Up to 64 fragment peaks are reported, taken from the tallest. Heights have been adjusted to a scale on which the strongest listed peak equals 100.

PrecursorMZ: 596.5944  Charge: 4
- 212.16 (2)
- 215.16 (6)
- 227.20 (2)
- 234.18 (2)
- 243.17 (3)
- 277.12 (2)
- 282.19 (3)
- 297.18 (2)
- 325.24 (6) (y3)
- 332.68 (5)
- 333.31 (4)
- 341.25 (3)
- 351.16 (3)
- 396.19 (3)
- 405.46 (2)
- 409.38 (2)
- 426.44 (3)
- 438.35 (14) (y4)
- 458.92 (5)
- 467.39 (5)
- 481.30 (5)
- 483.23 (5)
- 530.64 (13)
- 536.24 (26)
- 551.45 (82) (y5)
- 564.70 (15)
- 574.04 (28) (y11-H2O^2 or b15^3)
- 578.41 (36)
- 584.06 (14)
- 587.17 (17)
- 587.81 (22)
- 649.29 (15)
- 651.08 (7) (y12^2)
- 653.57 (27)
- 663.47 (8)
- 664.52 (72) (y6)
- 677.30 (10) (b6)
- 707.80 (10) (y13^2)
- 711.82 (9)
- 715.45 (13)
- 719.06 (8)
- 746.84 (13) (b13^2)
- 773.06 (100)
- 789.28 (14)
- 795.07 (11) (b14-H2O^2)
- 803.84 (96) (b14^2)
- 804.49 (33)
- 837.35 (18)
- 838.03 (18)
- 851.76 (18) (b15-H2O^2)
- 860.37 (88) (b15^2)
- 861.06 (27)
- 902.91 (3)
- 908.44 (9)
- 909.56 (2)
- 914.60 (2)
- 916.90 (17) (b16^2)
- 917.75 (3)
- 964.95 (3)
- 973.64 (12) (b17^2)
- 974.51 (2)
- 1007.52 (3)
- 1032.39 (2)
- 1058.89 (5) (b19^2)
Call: IAHEILEYNK(+8.01)GTDNLILLGIK(+8.01) (confidence 0.99)
Modifications: a heavy SILAC label on K10 and a heavy SILAC label on K21
Theoretical neutral mass: 2382.3493 Da
Precursor mass error: -0.4 ppm
Explained intensity: 48%
Bonds covered: 10 of 20
From protein: Bifunctional protein PyrR (pyrR, A6QG99)
Location: 19-39
Organism: Staphylococcus aureus
Observed mass: 2382.348 Da

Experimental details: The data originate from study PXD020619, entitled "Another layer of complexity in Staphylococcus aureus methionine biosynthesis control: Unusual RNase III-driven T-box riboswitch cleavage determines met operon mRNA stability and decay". The sample under study is from Staphylococcus aureus subsp. aureus str. Newman. Sample conditions: strain: Newman; material: cells; medium: chemically defined medium without methionine; treatment: methionine addition after methionine deprivation; dose: 10 mM methionine. Proteins were cut into peptides with trypsin. The fragment scans are low resolution (about ±0.5 m/z).